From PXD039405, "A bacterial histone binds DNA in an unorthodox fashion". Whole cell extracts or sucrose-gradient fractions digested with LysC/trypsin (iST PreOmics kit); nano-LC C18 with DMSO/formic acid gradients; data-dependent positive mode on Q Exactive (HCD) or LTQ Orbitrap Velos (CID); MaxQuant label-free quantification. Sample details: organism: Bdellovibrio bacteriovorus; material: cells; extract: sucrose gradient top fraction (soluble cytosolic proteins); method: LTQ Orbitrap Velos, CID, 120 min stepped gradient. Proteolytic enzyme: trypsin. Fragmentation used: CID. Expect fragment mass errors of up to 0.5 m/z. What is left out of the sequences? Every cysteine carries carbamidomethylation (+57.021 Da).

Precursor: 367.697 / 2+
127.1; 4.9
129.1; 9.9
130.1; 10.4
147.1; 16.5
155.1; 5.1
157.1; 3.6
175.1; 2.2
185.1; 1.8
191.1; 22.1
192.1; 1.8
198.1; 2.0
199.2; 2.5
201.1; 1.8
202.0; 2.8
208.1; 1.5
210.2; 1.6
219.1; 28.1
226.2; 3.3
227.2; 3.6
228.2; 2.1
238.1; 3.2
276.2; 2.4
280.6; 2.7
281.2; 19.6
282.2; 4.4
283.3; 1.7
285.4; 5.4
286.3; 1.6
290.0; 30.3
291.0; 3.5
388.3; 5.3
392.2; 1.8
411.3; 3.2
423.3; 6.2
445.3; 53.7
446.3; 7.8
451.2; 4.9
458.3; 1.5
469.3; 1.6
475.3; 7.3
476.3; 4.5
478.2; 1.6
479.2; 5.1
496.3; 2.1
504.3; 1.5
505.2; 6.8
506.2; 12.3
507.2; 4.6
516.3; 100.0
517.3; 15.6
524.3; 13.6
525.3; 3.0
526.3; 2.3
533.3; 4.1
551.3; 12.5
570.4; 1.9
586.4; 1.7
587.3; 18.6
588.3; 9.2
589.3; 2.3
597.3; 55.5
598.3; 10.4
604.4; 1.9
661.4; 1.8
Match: M[Oxidation]AAGAGIK
Confidence: 99%
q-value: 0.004
Peak identities: 516.3 y6, 445.3 y5, 290.0 b3, 219.1 b2, 191.1 a2, 587.3 y7, 147.1 y1, 517.3 y6 isotope, 130.1 y1-NH3, 129.1 y1-H2O, 588.3 b7, 446.3 y5 isotope, 475.3 b6, 388.3 y4, 589.3 b7 isotope